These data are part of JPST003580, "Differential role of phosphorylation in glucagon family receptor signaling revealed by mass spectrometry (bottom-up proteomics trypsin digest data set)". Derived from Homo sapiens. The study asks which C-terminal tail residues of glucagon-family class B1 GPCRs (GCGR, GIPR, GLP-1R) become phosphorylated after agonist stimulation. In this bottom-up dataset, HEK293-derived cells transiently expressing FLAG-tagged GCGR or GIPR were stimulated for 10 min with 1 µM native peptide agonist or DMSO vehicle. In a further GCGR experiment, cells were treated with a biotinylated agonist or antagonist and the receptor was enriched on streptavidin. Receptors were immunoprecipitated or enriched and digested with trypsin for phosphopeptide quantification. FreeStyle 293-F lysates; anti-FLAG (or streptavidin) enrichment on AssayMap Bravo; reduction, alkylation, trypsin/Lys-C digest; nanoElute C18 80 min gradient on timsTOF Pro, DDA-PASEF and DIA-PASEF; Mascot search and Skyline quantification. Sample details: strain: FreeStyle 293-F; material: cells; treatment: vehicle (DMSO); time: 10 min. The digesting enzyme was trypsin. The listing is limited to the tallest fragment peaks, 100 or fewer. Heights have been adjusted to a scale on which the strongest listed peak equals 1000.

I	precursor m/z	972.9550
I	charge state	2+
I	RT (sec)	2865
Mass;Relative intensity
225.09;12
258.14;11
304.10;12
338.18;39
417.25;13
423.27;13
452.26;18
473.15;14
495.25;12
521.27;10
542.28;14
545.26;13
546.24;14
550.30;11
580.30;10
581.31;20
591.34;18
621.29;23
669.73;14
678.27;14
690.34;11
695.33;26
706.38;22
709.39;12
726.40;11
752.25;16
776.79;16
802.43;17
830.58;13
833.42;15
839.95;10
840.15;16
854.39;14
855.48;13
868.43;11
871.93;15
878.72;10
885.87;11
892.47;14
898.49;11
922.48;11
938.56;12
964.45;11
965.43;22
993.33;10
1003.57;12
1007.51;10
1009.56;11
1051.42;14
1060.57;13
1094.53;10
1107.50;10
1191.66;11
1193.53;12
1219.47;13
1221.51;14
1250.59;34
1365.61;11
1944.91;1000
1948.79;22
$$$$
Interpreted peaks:
y5	591.34
y6 +D	706.38
y8 +SV	892.47
y11 +DEN	1250.59
y12 +D	1365.61
b3 +SHI	338.18
b5 +LE	580.30
b6 +D	695.33
y9-NH3²⁺	495.25
b11-H2O	1221.51
p-NH3²⁺	964.45
p	1944.91
Sequences that fit:
* SHILEDDENSVDISMLK, fairly confident
Calculated monoisotopic mass: 1943.9146 Da | Error: -9.9 ppm | Explained intensity: 65% | Cleavages seen: 6 of 16 | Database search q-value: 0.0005 | Protein: WD repeat and HMG-box DNA-binding protein 1 (WDHD1, O75717) | Residues: 374-390 | Observed mass: 1943.895 Da | Residues whose order the peaks leave open: S1-I3, L4-E5, D7-N9, S10-V11, I13-K17